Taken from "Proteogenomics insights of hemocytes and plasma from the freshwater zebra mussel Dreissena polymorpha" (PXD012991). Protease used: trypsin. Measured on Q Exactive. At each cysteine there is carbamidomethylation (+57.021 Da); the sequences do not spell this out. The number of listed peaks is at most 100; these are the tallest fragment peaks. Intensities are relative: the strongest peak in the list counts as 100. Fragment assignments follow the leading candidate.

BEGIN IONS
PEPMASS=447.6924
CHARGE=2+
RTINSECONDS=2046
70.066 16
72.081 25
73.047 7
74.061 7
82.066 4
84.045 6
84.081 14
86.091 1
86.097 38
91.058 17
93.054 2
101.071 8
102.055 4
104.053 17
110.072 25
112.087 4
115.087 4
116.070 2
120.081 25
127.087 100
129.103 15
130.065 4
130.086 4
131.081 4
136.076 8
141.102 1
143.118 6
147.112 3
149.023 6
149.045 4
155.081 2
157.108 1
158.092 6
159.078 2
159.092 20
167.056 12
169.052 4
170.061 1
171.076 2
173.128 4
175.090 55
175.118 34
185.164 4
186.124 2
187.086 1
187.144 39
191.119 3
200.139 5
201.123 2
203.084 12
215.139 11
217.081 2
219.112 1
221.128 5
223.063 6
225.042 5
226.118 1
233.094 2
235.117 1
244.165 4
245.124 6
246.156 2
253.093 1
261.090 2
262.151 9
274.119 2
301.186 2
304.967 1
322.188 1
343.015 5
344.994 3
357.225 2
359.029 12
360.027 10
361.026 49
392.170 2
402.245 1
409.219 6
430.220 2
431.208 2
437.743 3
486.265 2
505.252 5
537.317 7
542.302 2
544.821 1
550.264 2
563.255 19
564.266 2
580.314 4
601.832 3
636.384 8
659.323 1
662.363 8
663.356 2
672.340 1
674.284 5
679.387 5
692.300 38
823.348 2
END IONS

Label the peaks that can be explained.
175.118 y1 +R | 262.151 y2 +S | 563.255 y4 +DW | 692.300 y5 +E | 203.084 b2 +AM | 157.108 y1-H2O | 158.092 y1-NH3 | 245.124 y2-NH3 | 430.220 y3-H2O | 431.208 y3-NH3 | 674.284 y5-H2O | 175.090 a2 | 84.045 immonium E-H2O | 102.055 immonium E | 104.053 immonium M | 112.087 immonium R-NH3 | 159.092 immonium W

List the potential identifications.
AMEDWSR (confidence 98%)

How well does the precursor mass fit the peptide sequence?
By calculation the m/z is 447.6924, which means an error of +0.1 ppm.

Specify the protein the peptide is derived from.
Metalloendopeptidase (DPMN_149958, A0A9D4FCS7), residues 115 to 121.